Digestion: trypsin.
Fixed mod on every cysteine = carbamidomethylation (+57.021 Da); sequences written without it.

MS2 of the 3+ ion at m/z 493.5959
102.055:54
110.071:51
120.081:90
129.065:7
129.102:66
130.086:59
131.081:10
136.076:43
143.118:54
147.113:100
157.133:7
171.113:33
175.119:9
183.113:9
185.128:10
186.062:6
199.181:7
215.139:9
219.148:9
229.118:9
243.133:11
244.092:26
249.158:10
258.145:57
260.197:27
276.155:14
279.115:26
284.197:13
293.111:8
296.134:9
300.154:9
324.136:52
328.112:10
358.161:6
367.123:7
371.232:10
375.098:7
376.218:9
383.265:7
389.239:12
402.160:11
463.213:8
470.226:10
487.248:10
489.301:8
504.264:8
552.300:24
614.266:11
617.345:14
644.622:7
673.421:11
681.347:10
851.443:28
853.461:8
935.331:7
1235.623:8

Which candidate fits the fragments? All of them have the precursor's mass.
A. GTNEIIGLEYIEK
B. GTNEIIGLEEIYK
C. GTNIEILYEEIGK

It is A, GTNEIIGLEYIEK. Matching the b and y ions to the spectrum gives 7 for A, 5 for B and 2 for C.

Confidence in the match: confident, 99%
Fragment matches:
| m/z | ion |
|---|---|
| 147.11 | y1 |
| 276.16 | y2 |
| 389.24 | y3 |
| 552.30 | y4 |
| 681.35 | y5 |
| 851.44 | y7 |
| 402.16 | b4 |
| 129.10 | y1-H2O |
| 130.09 | y1-NH3 |
| 258.15 | y2-H2O |
| 371.23 | y3-H2O |
| 131.08 | a2 |
| 284.20 | internal-IIG |
| 300.15 | internal-GLE |
| 102.06 | imm(E) |
| 136.08 | imm(Y) |